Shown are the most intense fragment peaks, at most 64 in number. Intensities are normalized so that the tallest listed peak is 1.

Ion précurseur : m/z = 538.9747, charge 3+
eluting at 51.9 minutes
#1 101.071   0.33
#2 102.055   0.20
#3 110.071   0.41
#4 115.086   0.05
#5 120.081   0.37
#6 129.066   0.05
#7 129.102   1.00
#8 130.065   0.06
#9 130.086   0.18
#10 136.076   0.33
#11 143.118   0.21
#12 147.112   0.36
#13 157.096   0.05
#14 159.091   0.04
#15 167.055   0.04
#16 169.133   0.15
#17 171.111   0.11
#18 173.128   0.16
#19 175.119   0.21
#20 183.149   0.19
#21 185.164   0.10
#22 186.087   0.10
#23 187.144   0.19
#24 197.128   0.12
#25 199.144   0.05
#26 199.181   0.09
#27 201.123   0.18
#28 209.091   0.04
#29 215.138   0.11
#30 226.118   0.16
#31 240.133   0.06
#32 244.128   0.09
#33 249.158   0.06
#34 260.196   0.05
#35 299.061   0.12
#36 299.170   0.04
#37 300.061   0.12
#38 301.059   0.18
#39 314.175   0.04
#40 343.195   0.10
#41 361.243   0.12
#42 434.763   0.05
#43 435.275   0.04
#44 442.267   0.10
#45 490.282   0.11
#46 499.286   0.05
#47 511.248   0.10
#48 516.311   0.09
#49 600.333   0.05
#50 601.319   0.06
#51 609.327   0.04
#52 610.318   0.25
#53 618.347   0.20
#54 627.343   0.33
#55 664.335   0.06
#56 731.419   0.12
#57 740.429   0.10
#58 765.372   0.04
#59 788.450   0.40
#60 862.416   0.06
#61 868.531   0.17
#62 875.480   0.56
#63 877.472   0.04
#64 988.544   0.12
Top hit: DKVVGQISGLQETLK
Certainty: 0.99
Intensity explained: 50%; Cleavages seen: 12 of 14; Source protein: Sperm-associated antigen 16 protein (SPAG16, Q8N0X2); Position in protein: 249-263; Precursor neutral mass: 1613.902 Da; Residues the ladder does not order: D1-K2, G9-L10
Peak identities: y1-H2O at 129.102, y8 at 875.480, y7 at 788.450, y1 at 147.112, b6 at 627.343, immonium Q at 101.071, b6-NH3 at 610.318, y5 at 618.347, immonium E at 102.055, y1-NH3 at 130.086, b2-H2O at 226.118, y3 at 361.243, y4 at 490.282, b4 at 442.267, b3 at 343.195, b7 at 740.429, b2 at 244.128, y5-NH3 at 601.319, y5-H2O at 600.333, y2 at 260.196, b5 at 499.286, internal GQI at 299.170, b6-H2O at 609.327, b6^2 at 314.175

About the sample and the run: The biological material was derived from Homo sapiens. The sample: material: ejaculated spermatozoa. Proteins were proteolysed with trypsin. Precursor fragmentation: HCD.